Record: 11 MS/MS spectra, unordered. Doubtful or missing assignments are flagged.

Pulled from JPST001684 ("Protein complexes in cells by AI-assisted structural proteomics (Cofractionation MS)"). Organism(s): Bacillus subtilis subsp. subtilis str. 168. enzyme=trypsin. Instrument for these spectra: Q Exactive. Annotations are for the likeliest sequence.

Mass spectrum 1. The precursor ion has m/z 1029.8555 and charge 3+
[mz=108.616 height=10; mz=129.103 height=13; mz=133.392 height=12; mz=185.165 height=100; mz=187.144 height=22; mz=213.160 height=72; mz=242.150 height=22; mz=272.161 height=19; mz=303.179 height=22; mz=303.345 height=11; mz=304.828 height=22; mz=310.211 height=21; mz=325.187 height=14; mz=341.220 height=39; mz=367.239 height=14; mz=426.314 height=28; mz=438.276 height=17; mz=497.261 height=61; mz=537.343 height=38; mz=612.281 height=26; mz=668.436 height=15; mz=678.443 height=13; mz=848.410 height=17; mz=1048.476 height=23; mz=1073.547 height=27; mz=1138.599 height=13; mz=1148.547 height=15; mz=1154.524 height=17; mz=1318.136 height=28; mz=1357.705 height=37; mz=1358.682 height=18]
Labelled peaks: 185.165 (a2), 213.160 (b2), 497.261 (y4), 341.220 (b4), 537.343 (b6-H2O), 1357.705 (y12), 612.281 (y5), 1048.476 (y9), 242.150 (LAG internal), 303.179 (y2), 310.211 (PIV internal), 272.161 (GLT internal), 848.410 (y7), 668.436 (b7)
Call: VLAGLTLLDTEQGNTGM[Oxidation]PIVAEHVDGHQR, 90%
Mods: oxidation on M17
Matched intensity: 63%

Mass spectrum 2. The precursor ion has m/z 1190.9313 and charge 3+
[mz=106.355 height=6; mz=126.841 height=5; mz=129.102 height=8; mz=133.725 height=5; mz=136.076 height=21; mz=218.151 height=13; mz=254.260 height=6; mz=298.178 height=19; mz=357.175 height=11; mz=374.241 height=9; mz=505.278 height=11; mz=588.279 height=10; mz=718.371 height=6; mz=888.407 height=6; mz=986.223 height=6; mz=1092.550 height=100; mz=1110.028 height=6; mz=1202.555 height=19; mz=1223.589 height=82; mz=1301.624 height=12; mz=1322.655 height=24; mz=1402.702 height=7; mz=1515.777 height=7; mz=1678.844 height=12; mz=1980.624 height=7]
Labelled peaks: 1092.550 (y10), 1223.589 (y11), 1322.655 (y12), 136.076 (imm Y), 1202.555 (b12), 218.151 (y2), 1678.844 (y16), 1301.624 (b13), 357.175 (LGGE internal), 505.278 (y5), 588.279 (PNYNV internal), 374.241 (y4), 129.102 (y1-H2O), 1515.777 (b15), 1402.702 (b14), 718.371 (y13(2+)), 888.407 (b8)
Call: AARPMMTEGGSIVTLTYLGGELVMPNYNVMGVAK, 90%
Mods: none
Matched intensity: 86%
Protein: Enoyl-[acyl-carrier-protein] reductase [NADH] FabI (fabI, P54616)
Taxon: Bacillus subtilis

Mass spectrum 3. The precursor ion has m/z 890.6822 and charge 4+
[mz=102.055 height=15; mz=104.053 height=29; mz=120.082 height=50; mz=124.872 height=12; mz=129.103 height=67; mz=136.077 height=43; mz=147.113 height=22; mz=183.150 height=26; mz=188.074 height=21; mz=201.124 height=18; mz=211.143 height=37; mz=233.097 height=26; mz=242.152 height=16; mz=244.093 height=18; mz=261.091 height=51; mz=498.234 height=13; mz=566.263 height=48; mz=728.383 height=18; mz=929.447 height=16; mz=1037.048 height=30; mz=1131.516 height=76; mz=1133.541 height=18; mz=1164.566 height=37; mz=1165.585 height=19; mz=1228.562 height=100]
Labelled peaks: 1228.562 (y10), 1131.516 (b10), 261.091 (b2), 120.082 (imm F), 566.263 (b10(2+)), 136.077 (imm Y), 104.053 (imm M), 233.097 (a2), 1165.585 (y20(2+)), 244.093 (GAD internal), 201.124 (SL internal), 728.383 (y12(2+)), 929.447 (b8), 102.055 (imm E)
Call: MEALREAQSDVEEGADFLIVKPSLSYM[Oxidation]DIMR, 30%; or MEALREAQSDVEEGADFLIVKPSLSYMDIM[Oxidation]R, 20%; or MEALREAQSDVEEGADFLIVKP[Oxidation]SLSYMDIMR, 5%
Same sequence; the site is what is uncertain.

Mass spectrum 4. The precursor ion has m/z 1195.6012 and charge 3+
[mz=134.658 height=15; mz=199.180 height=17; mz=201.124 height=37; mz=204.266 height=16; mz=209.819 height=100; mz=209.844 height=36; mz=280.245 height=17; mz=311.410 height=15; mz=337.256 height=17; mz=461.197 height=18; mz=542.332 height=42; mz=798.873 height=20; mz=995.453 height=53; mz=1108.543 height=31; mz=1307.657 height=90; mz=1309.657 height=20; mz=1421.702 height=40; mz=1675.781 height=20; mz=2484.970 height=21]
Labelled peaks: 1307.657 (y12), 995.453 (b8), 542.332 (y6), 1421.702 (y13), 201.124 (a2), 1108.543 (b9), 798.873 (b13(2+))
Call: DLC[+71.0371]LQHDVLTEEELDIILNPYEM[+15.9949]TKPGIAGK, 60%

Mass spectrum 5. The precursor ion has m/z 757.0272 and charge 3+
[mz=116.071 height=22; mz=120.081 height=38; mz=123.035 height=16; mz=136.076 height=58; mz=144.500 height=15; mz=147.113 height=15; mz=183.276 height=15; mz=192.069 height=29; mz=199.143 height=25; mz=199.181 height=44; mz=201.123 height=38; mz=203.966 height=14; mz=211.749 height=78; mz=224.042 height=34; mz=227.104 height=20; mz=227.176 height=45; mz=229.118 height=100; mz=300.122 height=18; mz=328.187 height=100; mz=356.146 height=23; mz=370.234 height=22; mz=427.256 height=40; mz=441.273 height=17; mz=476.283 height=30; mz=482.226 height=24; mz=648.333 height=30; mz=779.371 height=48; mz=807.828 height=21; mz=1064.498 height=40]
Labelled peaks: 328.187 (b3), 229.118 (b2), 136.076 (imm Y), 779.371 (y7), 1064.498 (y10), 427.256 (b4), 201.123 (a2), 648.333 (y6), 476.283 (y4), 199.143 (VV internal), 356.146 (PEE internal), 227.104 (PE internal), 441.273 (EVVI internal)
Call: VEVVIPEEYM[Oxidation]GDIMGDITSR, 90%
Mods: oxidation on M10
Matched intensity: 56%
Protein: Elongation factor G (fusA, P80868)
Taxon: Bacillus subtilis

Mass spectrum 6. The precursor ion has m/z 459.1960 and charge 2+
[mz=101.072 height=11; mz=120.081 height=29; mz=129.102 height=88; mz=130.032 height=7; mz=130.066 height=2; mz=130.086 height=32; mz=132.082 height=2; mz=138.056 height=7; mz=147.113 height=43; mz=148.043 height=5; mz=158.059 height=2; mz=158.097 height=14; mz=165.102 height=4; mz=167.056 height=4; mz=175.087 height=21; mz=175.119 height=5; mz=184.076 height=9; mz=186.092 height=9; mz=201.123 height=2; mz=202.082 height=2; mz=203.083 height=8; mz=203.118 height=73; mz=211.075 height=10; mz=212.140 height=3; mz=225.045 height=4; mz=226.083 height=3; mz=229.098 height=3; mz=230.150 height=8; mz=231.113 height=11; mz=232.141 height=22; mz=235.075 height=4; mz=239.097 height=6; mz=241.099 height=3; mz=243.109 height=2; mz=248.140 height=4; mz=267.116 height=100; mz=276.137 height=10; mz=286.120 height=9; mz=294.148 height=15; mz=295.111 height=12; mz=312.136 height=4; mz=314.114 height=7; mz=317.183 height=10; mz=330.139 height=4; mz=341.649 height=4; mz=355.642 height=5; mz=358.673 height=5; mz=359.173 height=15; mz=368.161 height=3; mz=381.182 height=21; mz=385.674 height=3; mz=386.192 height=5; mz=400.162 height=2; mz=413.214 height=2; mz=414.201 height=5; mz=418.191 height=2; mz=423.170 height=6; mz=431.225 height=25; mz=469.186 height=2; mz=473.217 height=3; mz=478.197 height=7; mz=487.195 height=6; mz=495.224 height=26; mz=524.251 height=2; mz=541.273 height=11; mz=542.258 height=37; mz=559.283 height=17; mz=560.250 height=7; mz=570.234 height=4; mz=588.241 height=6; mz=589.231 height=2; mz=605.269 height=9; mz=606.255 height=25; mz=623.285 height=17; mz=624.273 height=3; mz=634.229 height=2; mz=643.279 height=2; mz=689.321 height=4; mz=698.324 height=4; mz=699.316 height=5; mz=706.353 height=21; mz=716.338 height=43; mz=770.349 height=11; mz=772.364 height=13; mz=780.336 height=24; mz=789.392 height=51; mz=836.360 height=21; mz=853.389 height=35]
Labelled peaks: 267.116 (a2), 129.102 (y1-H2O), 147.113 (y1), 130.086 (y1-NH3), 120.081 (imm F), 495.224 (y4), 431.225 (y4-CH4SO), 606.255 (y5-NH3), 381.182 (y3), 706.353 (y6-CH4SO), 559.283 (y5-CH4SO), 623.285 (y5), 294.148 (y2), 359.173 (b3-CH4SO), 295.111 (b2), 101.072 (imm Q), 231.113 (b2-CH4SO), 770.349 (y6), 276.137 (y2-H2O), 317.183 (y3-CH4SO), 605.269 (y5-H2O), 230.150 (y2-CH4SO), 478.197 (y4-NH3), 560.250 (b5-CH4SO), 423.170 (b3), 330.139 (QNS internal), 385.674 (y6(2+)), 473.217 (b4-CH4SO)
Call: M[Oxidation]FQNSM[Oxidation]K, 99%
Mods: oxidation on M1 and oxidation on M6
Matched intensity: 51%
Protein: 2-oxoglutarate dehydrogenase E1 component (odhA, P23129)
Taxon: Bacillus subtilis

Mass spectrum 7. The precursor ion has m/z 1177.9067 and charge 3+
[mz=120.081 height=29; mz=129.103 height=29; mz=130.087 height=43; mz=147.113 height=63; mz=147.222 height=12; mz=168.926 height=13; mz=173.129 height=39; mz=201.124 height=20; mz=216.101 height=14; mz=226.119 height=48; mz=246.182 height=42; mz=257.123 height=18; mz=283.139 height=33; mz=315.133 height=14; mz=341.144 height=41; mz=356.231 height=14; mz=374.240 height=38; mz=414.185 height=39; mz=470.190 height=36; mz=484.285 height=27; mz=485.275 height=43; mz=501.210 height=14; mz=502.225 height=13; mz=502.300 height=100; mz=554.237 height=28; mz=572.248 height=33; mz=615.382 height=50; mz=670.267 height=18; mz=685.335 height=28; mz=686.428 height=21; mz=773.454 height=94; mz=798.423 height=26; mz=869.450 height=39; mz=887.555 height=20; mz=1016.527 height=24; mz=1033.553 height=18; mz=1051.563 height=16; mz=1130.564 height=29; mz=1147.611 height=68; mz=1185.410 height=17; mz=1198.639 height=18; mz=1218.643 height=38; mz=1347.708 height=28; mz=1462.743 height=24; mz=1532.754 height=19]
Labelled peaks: 502.300 (y4), 773.454 (y7), 1147.611 (y10), 147.113 (y1), 615.382 (y5), 226.119 (PQ internal), 130.087 (y1-NH3), 485.275 (y4-NH3), 246.182 (y2), 341.144 (PDQ internal), 173.129 (a2), 374.240 (y3), 1218.643 (y11), 470.190 (PDQE internal), 572.248 (PQGMSA internal), 283.139 (PQG internal), 120.081 (imm F), 129.103 (y1-H2O), 1347.708 (y12), 484.285 (y4-H2O), 1016.527 (y9-NH3), 686.428 (y6), 201.124 (b2), 1532.754 (y14), 257.123 (QQ internal), 1198.639 (b12-H2O), 670.267 (PDQEAE internal), 1033.553 (y9), 1051.563 (b11-H2O), 501.210 (PQGMS internal), 356.231 (y3-H2O)
Call: TVPQGMSALLAFNPDQEAEANEANM[Oxidation]LSAIQQVK, 90%
Mods: oxidation on M25
Matched intensity: 78%
Protein: Protein YloV (yloV, O34751)
Taxon: Bacillus subtilis

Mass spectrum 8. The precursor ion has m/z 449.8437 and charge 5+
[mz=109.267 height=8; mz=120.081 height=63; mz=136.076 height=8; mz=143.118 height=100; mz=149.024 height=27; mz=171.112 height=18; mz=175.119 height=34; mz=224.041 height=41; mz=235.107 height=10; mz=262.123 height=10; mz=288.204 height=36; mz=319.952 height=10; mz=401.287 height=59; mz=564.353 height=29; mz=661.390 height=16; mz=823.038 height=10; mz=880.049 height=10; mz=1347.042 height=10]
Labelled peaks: 143.118 (a2), 120.081 (imm F), 401.287 (y3), 288.204 (y2), 175.119 (y1), 564.353 (y4), 171.112 (b2), 136.076 (imm Y)
Call: GLFITHGHEDHIGGIPYLLR, 90%
Mods: none
Matched intensity: 69%
Protein: Ribonuclease J1 (rnjA, Q45493)
Taxon: Bacillus subtilis

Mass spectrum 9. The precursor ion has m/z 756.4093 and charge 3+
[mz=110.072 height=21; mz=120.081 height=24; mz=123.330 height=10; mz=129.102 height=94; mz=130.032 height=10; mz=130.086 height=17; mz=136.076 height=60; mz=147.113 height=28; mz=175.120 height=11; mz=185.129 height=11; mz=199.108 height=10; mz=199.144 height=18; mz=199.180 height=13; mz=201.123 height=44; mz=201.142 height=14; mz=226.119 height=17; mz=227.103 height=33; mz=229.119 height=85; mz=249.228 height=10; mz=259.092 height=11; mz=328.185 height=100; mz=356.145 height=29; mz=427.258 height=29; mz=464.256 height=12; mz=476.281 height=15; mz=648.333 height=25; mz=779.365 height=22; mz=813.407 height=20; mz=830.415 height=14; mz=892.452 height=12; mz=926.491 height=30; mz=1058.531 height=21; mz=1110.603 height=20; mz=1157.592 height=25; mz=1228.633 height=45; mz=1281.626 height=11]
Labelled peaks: 328.185 (VEV internal), 129.102 (y1-H2O), 136.076 (imm Y), 1228.633 (y10), 227.103 (b2-NH3), 926.491 (b9), 147.113 (y1), 1157.592 (y9), 120.081 (imm F), 1058.531 (y8), 813.407 (b8), 1110.603 (b11), 226.119 (b2-H2O), 130.086 (y1-NH3), 830.415 (y6)
Call: DKDAIQAALLAVEVC[+71.0371]AFYKK, 90%
Protein: Phosphoglucomutase (pgcA, P18159)
Taxon: Bacillus subtilis

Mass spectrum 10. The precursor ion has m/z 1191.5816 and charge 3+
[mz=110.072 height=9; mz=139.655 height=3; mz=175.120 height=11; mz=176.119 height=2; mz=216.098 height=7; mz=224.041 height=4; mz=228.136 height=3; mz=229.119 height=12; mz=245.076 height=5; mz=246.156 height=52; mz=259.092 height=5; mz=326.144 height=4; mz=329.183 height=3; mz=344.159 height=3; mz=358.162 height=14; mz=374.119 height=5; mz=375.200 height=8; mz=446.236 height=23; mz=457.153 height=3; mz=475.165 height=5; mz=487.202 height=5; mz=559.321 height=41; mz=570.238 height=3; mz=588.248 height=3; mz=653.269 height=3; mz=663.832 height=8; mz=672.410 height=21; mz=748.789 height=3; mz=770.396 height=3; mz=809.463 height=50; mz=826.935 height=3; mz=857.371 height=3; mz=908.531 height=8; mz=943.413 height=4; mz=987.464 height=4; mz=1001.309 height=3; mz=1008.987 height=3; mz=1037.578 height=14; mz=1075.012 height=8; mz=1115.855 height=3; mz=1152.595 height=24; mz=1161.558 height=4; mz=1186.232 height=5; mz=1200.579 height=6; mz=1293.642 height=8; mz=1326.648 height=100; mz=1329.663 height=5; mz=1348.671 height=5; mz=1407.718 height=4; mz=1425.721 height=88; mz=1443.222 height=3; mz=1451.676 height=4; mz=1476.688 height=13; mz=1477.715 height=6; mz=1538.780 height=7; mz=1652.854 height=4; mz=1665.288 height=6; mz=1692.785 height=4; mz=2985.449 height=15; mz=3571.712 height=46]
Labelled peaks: 1326.648 (y11), 1425.721 (y12), 246.156 (y2), 809.463 (y7), 559.321 (y5), 1152.595 (y10), 446.236 (y4), 672.410 (y6), 2985.449 (y27), 1037.578 (y9), 358.162 (b3), 1476.688 (b13), 229.119 (b2), 175.120 (y1), 110.072 (imm H), 375.200 (y3), 1293.642 (y23(2+)), 663.832 (y11(2+)), 908.531 (y8), 1538.780 (y13), 216.098 (TN internal), 1200.579 (b11), 374.119 (DEE internal), 1329.663 (b12-H2O), 475.165 (DEET internal), 259.092 (EE internal), 245.076 (DE internal), 487.202 (b4), 1652.854 (y14), 326.144 (QTN-H2O internal), 987.464 (b9), 1407.718 (y12-H2O), 570.238 (b5-H2O), 228.136 (NI internal), 588.248 (b5), 329.183 (TNI internal), 344.159 (QTN internal), 826.935 (y14(2+))
Call: IDEETTANIGRFEGGTQTNIVC[+71.0371]DEVHILAEAR, 90%
Protein: Uncharacterized protein YqjE (yqjE, P54542)
Taxon: Bacillus subtilis

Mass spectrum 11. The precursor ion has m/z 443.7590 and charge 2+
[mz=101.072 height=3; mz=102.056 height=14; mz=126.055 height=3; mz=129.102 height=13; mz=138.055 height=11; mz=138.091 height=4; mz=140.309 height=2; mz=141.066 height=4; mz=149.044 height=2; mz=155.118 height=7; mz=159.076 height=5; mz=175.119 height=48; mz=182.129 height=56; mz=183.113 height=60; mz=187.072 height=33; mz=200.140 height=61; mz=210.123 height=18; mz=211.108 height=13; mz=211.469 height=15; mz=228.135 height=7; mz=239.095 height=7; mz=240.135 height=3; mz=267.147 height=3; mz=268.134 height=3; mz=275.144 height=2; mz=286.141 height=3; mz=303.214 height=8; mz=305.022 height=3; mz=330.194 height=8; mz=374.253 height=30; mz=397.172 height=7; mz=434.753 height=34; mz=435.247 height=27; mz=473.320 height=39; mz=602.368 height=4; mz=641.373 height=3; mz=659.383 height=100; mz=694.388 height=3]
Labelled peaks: 659.383 (y6), 200.140 (a2), 175.119 (y1), 473.320 (y4), 434.753 (prec-H2O(2+)), 187.072 (GE internal), 374.253 (y3), 435.247 (prec-NH3(2+)), 210.123 (b2-H2O), 102.056 (imm E), 211.108 (b2-NH3), 303.214 (y2), 330.194 (y6(2+)), 228.135 (b2), 397.172 (b4-NH3), 159.076 (GE-CO internal), 602.368 (y5), 694.388 (b7-H2O), 267.147 (b3-H2O), 641.373 (y6-H2O), 101.072 (a1), 286.141 (VGE internal)
Call: QVGEVAKR, 99%
Mods: none
Matched intensity: 71%
Protein: Chaperone protein DnaK (dnaK, P17820)
Taxon: Bacillus subtilis